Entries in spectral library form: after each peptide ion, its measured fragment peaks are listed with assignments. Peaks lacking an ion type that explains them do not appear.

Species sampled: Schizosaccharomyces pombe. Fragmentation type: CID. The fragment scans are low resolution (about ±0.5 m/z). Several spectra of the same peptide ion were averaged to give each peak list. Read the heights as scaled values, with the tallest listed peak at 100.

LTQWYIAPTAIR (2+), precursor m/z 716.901
325.20 3 b3-H2O+
343.10 3 b3+
529.20 13 b4+
557.30 100 y5+
558.40 7 y5+ M+1
600.90 20 y10-H2O++
609.90 13 y10++
628.40 91 y6+
629.30 6 y6+ M+1
674.20 11 b5-H2O+
675.30 11 b5-NH3+
692.30 30 b5+
707.80 13 precursor-H2O++
741.50 68 y7+
742.60 5 y7+ M+1
787.30 15 b6-H2O+
805.40 34 b6+
806.30 6 b6+ M+1
848.40 3 a7+
858.30 22 b7-H2O+
876.40 45 b7+
877.50 4 b7+ M+1
904.50 50 y8+
905.50 4 y8+ M+1
1090.60 26 y9+
1091.70 4 y9+ M+1
1145.60 3 b10+
1218.60 2 y10+
1258.60 5 b11+
Confidence in the match: 99%

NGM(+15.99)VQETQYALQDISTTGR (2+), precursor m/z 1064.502
434.40 20 y4+
521.30 91 y5+
634.40 55 y6+
635.40 11 y6+ M+1
675.20 14 b6+
749.40 100 y7+
750.40 16 y7+ M+1
759.40 12 b7-NH3+
859.40 13 y8-H2O+
877.50 71 y8+
878.50 24 y8+ M+1
886.40 13 b8-H2O+
887.30 13 b8-NH3+
904.40 14 b8+
990.50 91 y9+
991.60 21 y9+ M+1
1049.40 15 b9-H2O+
1050.50 17 b9-NH3+
1120.50 12 b10-H2O+
1121.40 21 b10-NH3+
1138.30 21 b10+
1224.60 80 y11+
1225.60 30 y11+ M+1
1233.60 18 b11-H2O+
1234.50 28 b11-NH3+
1251.50 29 b11+
1252.40 12 b11+ M+1
1335.60 12 y12-NH3+
1352.60 28 y12+
1361.50 12 b12-H2O+
1362.50 14 b12-NH3+
1379.40 43 b12+
1380.60 22 b12+ M+1
1453.60 51 y13+
1454.60 21 y13+ M+1
1494.50 23 b13+
1495.60 11 b13+ M+1
1582.70 33 y14+
1589.60 16 b14-H2O+
1590.70 34 b14-NH3+
1591.60 17 b14-NH3+ M+1
1607.80 57 b14+
1608.70 29 b14+ M+1
1694.80 17 b15+
1710.80 25 y15+
1711.90 12 y15+ M+1
1809.90 12 y16+
1896.80 15 b17+
Confidence in the match: 99%

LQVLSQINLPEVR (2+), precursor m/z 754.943
274.20 9 y2+
341.20 5 b3+
454.40 3 b4+
500.30 100 y4+
501.30 6 y4+ M+1
613.40 15 y5+
634.50 5 y11++
651.40 4 b6-H2O+
669.40 6 b6+
710.40 4 y6-NH3+
727.40 36 y6+
728.50 7 y6+ M+1
746.00 12 precursor-H2O++
764.60 3 b7-H2O+
782.50 8 b7+
840.60 16 y7+
841.60 3 y7+ M+1
878.50 5 b8-H2O+
879.50 5 b8-NH3+
896.60 7 b8+
968.50 10 y8+
991.60 11 b9-H2O+
992.50 19 b9-NH3+
993.60 4 b9-NH3+ M+1
1009.50 67 b9+
1010.60 12 b9+ M+1
1055.60 23 y9+
1056.50 4 y9+ M+1
1168.60 13 y10+
1169.60 3 y10+ M+1
1267.70 11 y11+
1268.60 4 y11+ M+1
Confidence in the match: 99%

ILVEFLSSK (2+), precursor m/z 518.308
199.20 14 a2+
227.20 20 b2+
321.20 7 y3+
326.20 5 b3+
405.40 4 y7++
455.40 2 b4+
581.40 10 y5+
582.40 2 y5+ M+1
602.30 3 b5+
710.40 26 y6+
711.50 6 y6+ M+1
715.50 6 b6+
716.60 2 b6+ M+1
809.40 100 y7+
810.50 22 y7+ M+1
922.70 6 y8+
Confidence in the match: 99%

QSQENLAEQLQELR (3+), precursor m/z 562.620
175.10 7 y1+
288.20 16 y2+
329.60 6 y5++
377.40 6 b7-H2O++
386.20 18 b7++
393.80 6 y6++
417.30 35 y3+
450.70 18 b8++
458.30 8 y7++
493.90 8 y8++
514.80 9 b9++
527.30 11 y4-H2O+
545.30 100 y4+
546.30 11 y4+ M+1
571.40 28 b10++
587.30 10 b5+
635.50 12 b11++
658.40 24 y5+
682.40 8 b6-H2O+
683.30 13 b6-NH3+
700.00 75 b12++
747.50 7 b13-H2O++
753.40 7 b7-H2O+
756.50 32 b13++
771.30 21 b7+
786.40 15 y6+
900.40 9 b8+
915.50 13 y7+
1010.40 6 b9-H2O+
1028.40 18 b9+
Confidence in the match: 99%